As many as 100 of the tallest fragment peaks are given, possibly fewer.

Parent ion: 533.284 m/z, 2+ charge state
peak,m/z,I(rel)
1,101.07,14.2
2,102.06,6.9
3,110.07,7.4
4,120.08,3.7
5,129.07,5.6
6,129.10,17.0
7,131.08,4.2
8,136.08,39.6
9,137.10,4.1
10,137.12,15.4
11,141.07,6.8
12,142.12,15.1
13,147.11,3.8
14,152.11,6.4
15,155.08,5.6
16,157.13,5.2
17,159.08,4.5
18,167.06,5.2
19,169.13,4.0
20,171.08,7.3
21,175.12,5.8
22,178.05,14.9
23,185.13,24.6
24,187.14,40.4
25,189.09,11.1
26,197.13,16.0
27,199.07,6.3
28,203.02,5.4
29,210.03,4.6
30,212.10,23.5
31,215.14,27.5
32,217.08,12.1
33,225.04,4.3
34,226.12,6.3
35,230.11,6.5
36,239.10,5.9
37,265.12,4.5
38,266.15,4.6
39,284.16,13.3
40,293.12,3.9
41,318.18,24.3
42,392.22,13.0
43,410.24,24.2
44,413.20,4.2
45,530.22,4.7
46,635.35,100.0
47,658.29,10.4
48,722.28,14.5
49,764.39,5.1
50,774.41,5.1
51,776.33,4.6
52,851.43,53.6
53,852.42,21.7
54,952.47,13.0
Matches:
  LTSEPQPQR[Label:13C(6)15N(4)], probability 99%
PTMs: a heavy SILAC label on R9
Elemental formula: C38[13C]6H74N10[15N]4O16
Monoisotopic mass: 1064.5490 Da
Bond coverage: 6 of 8
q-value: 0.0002
Source protein: Ras-related protein Rab-14 (RAB14, P61106)
Peak labels: Q immonium (101.07), E immonium (102.06), internal TS-H2O (171.08), y1 (185.13), a2 (187.14), internal TS (189.09), b2-H2O (197.13), internal SE-H2O (199.07), b2 (215.14), internal SE (217.08), internal PQ (226.12), b3-H2O (284.16), y5²⁺ (318.18), y3 (410.24), b4-H2O (413.20), y5 (635.35), y6 (764.39), y7 (851.43), y8 (952.47)

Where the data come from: Proteolysis: trypsin. Fragment spectra were generated by HCD and measured on Q Exactive.